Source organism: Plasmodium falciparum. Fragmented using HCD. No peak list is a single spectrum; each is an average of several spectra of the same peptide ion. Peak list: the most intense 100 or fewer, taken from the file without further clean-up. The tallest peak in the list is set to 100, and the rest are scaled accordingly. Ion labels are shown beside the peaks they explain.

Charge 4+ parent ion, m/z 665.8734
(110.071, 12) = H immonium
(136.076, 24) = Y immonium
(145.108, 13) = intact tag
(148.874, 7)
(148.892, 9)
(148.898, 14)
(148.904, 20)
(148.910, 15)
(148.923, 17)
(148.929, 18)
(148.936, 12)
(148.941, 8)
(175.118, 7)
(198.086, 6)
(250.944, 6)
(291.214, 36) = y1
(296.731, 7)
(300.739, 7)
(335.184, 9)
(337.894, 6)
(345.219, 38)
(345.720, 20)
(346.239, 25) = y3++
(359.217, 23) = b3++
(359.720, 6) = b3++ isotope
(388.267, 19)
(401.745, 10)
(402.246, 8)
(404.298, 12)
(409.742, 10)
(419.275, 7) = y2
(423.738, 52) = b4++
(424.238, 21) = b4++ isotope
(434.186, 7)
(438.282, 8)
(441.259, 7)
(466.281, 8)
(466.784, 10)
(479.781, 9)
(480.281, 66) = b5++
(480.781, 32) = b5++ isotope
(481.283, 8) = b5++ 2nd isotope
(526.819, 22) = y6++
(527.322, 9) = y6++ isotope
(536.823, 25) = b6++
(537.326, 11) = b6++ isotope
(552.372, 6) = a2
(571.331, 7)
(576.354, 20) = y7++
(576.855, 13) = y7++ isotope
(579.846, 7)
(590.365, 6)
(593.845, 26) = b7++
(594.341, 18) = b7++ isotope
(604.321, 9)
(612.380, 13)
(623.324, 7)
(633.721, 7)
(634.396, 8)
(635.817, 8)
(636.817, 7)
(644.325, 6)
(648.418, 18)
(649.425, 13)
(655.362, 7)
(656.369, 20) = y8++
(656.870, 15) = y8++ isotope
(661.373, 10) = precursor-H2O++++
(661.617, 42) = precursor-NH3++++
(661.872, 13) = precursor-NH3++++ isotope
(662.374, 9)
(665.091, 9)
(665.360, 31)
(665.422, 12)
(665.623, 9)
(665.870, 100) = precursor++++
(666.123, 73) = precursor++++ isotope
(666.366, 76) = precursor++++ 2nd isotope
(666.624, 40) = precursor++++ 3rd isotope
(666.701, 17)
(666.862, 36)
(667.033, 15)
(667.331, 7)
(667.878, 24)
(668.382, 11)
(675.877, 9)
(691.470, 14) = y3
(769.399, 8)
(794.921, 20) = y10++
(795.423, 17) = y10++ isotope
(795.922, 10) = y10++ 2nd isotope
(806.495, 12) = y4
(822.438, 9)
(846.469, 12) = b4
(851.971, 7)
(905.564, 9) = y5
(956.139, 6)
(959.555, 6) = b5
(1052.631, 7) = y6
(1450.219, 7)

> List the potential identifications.
1) (+144.10)-K(+144.10)YHELLNYC(+57.02)VFVDK(+144.10)QK(+144.10), secure, 99%

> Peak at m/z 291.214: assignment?
That peak, m/z 291.214, is y1: the last residue (K), charge 1+.

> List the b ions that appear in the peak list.
b3, b4, b5, b6 and b7.

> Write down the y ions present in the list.
y1, y2, y3, y4, y5, y6, y7, y8 and y10.